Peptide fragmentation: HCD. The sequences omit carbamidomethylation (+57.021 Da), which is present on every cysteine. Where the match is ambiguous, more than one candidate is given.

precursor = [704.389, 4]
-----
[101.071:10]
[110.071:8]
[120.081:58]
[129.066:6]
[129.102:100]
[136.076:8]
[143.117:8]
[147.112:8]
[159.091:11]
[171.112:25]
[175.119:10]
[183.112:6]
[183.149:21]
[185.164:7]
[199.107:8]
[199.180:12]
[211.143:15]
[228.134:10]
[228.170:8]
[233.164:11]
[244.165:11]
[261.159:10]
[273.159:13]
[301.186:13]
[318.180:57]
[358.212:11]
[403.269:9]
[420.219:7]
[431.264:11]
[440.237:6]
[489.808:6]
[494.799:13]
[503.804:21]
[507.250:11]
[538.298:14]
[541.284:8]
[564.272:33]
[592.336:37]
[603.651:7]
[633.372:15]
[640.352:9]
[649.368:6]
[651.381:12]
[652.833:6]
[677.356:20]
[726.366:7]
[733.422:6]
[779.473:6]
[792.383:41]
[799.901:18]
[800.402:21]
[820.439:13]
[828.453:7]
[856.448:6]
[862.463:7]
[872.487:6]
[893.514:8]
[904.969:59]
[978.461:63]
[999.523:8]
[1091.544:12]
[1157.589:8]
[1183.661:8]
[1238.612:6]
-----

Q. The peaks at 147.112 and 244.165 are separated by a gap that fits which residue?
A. Delta = 97.053; match: proline (P) (residue mass 97.053).

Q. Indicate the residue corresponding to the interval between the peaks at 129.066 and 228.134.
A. A residue mass of 99.068, that of valine (V), matches the observed gap of 99.068.

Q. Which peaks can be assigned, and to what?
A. 101.07 = a2, 110.07 = imm H, 120.08 = imm F, 129.07 = b2, 129.10 = y1-H2O, 147.11 = y1, 228.13 = b3, 244.17 = y2, 301.19 = y3, 318.18 = FLG internal, 358.21 = y7-H2O++, 494.80 = b10-H2O++, 503.80 = b10++, 538.30 = PPTNK internal, 603.65 = y16+++, 633.37 = b7-H2O, 651.38 = b7, 652.83 = y12++, 726.37 = y13++, 733.42 = y7, 799.90 = y14++, 800.40 = y14++ M+1, 820.44 = y22+++, 856.45 = y15++, 862.46 = y8, 893.51 = b9, 904.97 = y16++, 999.52 = y9, 1157.59 = y11

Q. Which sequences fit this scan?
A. GAVKPPTNKLPIFFFGTHETAFLGPK
Confidence: secure

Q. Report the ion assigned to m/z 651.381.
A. The peak at m/z 651.381 is b7: the first 7 residues (GAVKPPT), charge 1+.

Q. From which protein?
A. PC4 and SFRS1-interacting protein (PSIP1, O75475), residues 31 to 56.

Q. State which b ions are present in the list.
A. b2, b3, b7, b9 and b10.

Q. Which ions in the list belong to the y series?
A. y1, y2, y3, y7, y8, y9, y11, y12, y13, y14, y15, y16 and y22.